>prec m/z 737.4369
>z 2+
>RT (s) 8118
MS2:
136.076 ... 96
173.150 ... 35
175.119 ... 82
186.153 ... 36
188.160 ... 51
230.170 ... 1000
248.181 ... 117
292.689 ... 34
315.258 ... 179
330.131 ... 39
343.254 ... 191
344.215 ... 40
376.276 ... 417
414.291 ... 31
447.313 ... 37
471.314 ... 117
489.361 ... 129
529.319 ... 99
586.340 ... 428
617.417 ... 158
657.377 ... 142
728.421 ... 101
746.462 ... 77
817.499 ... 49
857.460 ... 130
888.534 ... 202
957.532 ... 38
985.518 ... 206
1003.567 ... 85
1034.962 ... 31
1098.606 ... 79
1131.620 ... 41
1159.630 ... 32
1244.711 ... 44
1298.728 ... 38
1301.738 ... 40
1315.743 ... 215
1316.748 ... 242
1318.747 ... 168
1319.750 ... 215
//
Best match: (tmt)-LQDAAEQLK(tmt) (prob. 0.99)
Mods: a TMT 6/10/11-plex tag on the N-terminus and a TMT 6/10/11-plex tag on K9
Matched intensity: 68%
Cleavages seen: 8 of 8
Source protein: Formin-binding protein 4 (FNBP4, Q8N3X1)
Residues: 582-590
Species: Homo sapiens
Measured neutral mass: 1472.859 Da
Stretches of unproven order: none
Explained peaks: 230.17 intact tag, 315.26 a1, 343.25 b1, 376.28 y1, 471.31 b2, 489.36 y2, 586.34 b3, 617.42 y3, 657.38 b4, 728.42 b5, 746.46 y4, 817.50 y5, 857.46 b6, 888.53 y6, 985.52 b7, 1003.57 y7, 1098.61 b8, 1131.62 y8

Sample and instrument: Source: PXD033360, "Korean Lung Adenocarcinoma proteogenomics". In terms of species, the sample is from Homo sapiens. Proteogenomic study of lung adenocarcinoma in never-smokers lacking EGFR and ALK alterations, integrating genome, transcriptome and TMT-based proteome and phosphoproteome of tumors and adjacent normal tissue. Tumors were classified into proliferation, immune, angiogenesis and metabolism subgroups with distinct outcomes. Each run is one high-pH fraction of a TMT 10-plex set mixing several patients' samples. Sample details: material: lung tissue; clinical group: never-smoker lung adenocarcinoma without EGFR or ALK alteration; extract: tryptic peptides, high-pH reversed-phase fraction, global proteome; fraction: 15. Protease used: trypsin. Instrument and fragmentation method: Q Exactive, HCD.